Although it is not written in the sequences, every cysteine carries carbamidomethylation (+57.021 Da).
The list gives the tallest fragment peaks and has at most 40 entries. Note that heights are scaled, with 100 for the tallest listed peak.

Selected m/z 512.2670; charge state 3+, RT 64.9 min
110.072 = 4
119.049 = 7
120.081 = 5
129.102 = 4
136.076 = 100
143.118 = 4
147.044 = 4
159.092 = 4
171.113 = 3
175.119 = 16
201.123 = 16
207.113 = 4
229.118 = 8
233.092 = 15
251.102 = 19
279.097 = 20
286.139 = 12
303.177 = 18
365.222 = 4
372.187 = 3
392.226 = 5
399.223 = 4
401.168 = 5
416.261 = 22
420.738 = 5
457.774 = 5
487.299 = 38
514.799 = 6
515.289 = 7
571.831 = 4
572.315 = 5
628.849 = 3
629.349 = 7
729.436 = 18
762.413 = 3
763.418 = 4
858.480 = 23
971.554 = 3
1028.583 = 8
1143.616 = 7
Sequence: YDLDGLEK[GG]ALQR
How sure: 99%
Modified residues: a diglycine remnant of ubiquitin on K8; Bonds covered: 10 of 11; Observed mass: 1533.779 Da; Residues the ladder does not order: Y1-D2
Assigned peaks:
110.072 = 4 "none"
119.049 = 7 "none"
120.081 = 5 "none"
129.102 = 4 "none"
136.076 = 100 "imm Y"
143.118 = 4 "internal-GL-CO"
147.044 = 4 "none"
159.092 = 4 "none"
171.113 = 3 "internal-GL"
175.119 = 16 "y1"
201.123 = 16 "internal-DL-CO"
207.113 = 4 "none"
229.118 = 8 "internal-DL"
233.092 = 15 "none"
251.102 = 19 "a2"
279.097 = 20 "b2"
286.139 = 12 "internal-LDG"
303.177 = 18 "y2"
365.222 = 4 "y5²⁺"
372.187 = 3 "internal-EK[GG]"
392.226 = 5 "none"
399.223 = 4 "internal-LDGL"
401.168 = 5 "internal-DLDG"
416.261 = 22 "y3"
420.738 = 5 "y6-H2O²⁺"
457.774 = 5 "none"
487.299 = 38 "y4"
514.799 = 6 "y8²⁺"
515.289 = 7 "none"
571.831 = 4 "none"
572.315 = 5 "y9²⁺"
628.849 = 3 "y10²⁺"
629.349 = 7 "none"
729.436 = 18 "y5"
762.413 = 3 "none"
763.418 = 4 "none"
858.480 = 23 "y6"
971.554 = 3 "y7"
1028.583 = 8 "y8"
1143.616 = 7 "y9"

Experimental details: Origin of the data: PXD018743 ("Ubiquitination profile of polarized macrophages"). Sample: Mus musculus. Recorded for this sample: material: macrophages; treatment: interleukin-4; extract: K-ε-GG ubiquitin remnant peptide enrichment. Digestion protease: trypsin. Acquisition: HCD on Q Exactive.